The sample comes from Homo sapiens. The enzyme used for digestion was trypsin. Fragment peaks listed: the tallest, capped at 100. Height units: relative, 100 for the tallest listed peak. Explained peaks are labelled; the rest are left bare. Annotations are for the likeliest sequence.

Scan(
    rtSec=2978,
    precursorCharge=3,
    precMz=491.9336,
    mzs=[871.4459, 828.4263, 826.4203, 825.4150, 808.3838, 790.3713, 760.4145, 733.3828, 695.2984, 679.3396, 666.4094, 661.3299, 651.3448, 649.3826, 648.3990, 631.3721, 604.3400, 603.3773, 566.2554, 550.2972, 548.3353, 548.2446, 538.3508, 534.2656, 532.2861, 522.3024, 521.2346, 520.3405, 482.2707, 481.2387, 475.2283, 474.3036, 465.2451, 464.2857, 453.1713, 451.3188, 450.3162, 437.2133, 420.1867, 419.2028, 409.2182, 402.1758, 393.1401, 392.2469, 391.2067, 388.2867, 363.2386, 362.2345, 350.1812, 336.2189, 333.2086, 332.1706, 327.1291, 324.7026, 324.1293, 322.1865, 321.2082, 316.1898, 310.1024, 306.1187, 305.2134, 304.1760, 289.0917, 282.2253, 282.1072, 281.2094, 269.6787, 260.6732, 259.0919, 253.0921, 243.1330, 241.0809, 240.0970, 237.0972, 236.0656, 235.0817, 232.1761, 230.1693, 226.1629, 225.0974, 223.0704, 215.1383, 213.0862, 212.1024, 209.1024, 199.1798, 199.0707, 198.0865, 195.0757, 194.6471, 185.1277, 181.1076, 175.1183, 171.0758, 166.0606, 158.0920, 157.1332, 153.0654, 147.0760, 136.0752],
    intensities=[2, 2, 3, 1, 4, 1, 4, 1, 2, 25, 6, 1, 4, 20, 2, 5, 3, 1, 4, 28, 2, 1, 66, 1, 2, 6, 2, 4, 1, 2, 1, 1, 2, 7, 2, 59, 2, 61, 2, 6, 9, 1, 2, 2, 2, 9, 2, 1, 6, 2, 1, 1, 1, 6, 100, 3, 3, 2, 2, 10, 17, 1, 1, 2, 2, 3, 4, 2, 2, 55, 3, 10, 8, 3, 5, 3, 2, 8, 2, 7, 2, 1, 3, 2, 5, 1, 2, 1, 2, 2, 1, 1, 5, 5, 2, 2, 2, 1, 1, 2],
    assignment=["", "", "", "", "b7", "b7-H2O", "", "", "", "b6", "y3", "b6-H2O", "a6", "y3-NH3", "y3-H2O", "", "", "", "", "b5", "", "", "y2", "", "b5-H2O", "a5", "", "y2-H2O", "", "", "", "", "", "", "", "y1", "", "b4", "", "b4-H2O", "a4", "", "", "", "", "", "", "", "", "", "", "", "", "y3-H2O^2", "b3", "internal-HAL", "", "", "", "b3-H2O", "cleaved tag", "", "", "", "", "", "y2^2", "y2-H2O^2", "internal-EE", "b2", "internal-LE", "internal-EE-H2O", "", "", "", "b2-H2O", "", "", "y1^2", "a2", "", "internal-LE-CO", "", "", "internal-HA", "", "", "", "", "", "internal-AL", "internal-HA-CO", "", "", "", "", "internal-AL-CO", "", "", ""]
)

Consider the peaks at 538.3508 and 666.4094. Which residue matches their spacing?
They sit 128.0586 apart, and that matches glutamine (Q) (residue mass 128.0586).

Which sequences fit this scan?
DHALLEEQSK[TMTpro]
Confidence in the match: 99%

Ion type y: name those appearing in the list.
y1, y2 and y3.

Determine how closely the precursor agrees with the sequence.
Calculated m/z: 491.9338; error: -0.4 ppm.